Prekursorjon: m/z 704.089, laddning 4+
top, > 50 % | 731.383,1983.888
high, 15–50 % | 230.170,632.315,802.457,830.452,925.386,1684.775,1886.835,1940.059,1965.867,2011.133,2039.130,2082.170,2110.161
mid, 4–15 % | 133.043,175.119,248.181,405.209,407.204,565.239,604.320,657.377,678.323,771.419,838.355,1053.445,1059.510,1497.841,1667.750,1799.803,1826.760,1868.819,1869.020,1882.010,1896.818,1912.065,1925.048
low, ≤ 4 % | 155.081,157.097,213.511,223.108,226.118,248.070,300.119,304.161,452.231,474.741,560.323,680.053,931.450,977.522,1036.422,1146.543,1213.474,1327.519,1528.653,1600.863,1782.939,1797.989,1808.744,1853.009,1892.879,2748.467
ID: SYRPGAVVPSDK(+229.16)NC(+57.02)QSC(+57.02)LC(+57.02)TER
Estimated confidence: firm
Theoretical neutral mass: 2812.3258 Da | Cleavages seen: 17 of 21 | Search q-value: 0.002 | Source protein: Mucin-5AC (MUC5AC, P98088) | Location: 1243-1264 | Organism: Homo sapiens | Order not fixed by the main ion series: S1-R3, P4-A6
Peaks accounted for: 133.043 is imm C(cam) | 155.081 is internal PG | 175.119 is y1+ | 223.108 is a2+ | 226.118 is internal PGA | 230.170 is cleaved tag | 248.070 is internal SC(+57.02) | 300.119 is internal PSD | 304.161 is y2+ | 405.209 is y3+ | 407.204 is b3+ | 560.323 is internal SDK(+229.16) | 565.239 is y4+ | 604.320 is a6+ | 632.315 is b6+ | 657.377 is internal PSDK(+229.16) | 678.323 is y5+ | 731.383 is b7+ | 771.419 is internal PSDK(+229.16)N | 802.457 is a8+ | 830.452 is b8+ | 838.355 is y6+ | 925.386 is y7+ | 931.450 is internal PSDK(+229.16)NC(+57.02) | 1036.422 is y8-NH3+ | 1053.445 is y8+ | 1059.510 is b17-H2O++ | 1146.543 is y18-H2O++ | 1213.474 is y9+ | 1327.519 is y10+ | 1600.863 is b13+ | 1667.750 is y11-NH3+ | 1684.775 is y11+ | 1799.803 is y12+ | 1868.819 is y13-H2O+ | 1886.835 is y13+ | 1965.867 is y14-H2O+ | 1983.888 is y14+

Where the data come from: Derived from Homo sapiens. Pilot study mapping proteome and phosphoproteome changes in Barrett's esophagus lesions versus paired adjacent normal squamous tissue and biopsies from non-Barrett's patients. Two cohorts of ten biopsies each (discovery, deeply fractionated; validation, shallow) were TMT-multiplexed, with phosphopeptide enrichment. Conditions of this sample: material: esophageal biopsy; multiplexed: Barrett's esophagus, paired adjacent normal and non-Barrett's control biopsies. Peptides were generated by digestion with trypsin. For these measurements the instrument was Q Exactive HF-X. Fragment peaks have been charge-reduced to 1+ wherever their charge could be determined.